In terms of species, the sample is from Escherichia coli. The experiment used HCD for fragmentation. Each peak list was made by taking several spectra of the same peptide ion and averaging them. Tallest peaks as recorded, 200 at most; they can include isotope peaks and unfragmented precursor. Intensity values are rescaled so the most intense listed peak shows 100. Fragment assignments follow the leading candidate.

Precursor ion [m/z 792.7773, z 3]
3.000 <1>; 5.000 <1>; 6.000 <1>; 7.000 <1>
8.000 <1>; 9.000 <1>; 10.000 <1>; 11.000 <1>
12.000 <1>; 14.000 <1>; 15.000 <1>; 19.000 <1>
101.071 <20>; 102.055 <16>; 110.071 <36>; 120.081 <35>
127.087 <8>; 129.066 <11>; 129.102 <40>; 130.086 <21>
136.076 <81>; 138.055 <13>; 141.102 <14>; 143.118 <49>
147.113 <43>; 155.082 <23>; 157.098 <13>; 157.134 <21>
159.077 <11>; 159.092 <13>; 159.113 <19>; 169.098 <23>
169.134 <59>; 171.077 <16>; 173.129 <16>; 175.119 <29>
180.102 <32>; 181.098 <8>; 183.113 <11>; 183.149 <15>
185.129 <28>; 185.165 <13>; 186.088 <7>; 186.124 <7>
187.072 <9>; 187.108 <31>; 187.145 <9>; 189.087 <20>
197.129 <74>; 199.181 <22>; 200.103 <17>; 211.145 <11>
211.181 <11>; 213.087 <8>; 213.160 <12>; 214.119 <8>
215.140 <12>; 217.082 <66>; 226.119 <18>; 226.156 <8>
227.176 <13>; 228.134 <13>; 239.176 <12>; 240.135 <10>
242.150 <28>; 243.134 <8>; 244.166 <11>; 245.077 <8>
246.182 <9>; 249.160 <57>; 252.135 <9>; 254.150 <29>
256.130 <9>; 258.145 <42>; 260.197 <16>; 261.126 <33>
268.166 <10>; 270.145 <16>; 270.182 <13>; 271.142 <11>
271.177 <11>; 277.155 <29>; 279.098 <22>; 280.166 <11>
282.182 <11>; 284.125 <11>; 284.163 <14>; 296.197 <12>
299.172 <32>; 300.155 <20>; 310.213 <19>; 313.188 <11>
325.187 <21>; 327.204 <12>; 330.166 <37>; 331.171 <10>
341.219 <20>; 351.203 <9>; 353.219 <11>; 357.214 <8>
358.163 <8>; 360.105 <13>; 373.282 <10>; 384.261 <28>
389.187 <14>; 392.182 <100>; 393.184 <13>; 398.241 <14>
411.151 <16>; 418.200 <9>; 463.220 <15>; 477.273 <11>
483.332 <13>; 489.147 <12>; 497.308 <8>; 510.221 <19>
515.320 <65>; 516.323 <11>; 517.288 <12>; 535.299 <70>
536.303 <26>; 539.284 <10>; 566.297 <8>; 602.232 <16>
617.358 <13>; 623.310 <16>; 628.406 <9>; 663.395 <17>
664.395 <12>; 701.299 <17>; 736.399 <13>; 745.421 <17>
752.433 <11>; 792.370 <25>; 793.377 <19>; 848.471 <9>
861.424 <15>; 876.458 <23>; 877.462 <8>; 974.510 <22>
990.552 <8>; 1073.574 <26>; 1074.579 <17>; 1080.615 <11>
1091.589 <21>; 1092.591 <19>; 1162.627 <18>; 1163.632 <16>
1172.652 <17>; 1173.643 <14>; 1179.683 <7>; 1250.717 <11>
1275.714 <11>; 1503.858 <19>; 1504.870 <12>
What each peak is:
392.18 → b3
136.08 → imm. Y
515.32 → y5
249.16 → a2
147.11 → y1
129.10 → y1-H2O
110.07 → imm. H
254.15 → internal-PGV
277.16 → b2
130.09 → y1-NH3
325.19 → internal-PGVA
300.16 → internal-DIA
159.11 → y3²⁺
1503.86 → y15
270.15 → internal-PTA
463.22 → internal-YDIA
228.13 → internal-GVA
270.18 → internal-VAV
393.18 → b3 13C
327.20 → internal-GVAV
1504.87 → y15 13C
282.18 → internal-IAP
516.32 → y5 13C
752.43 → y15²⁺
1250.72 → y12
1080.62 → y10
539.28 → internal-PGVAVD
268.17 → internal-APV
252.14 → internal-PTA-H2O
256.13 → internal-TPG
246.18 → y2
628.41 → y6
497.31 → y5-H2O
1179.68 → y11
Top candidate: LYDIAPVTPGVAVDLSHIPTAVK
Match confidence: 0.90
Competing matches: none
Modified residues: none; Calculated mass: 2375.3100 Da; Backbone bonds with an ion: 11 of 22; Source protein: Malate dehydrogenase (mdh, P61889); Location: 32-54; Protein's organism: Escherichia coli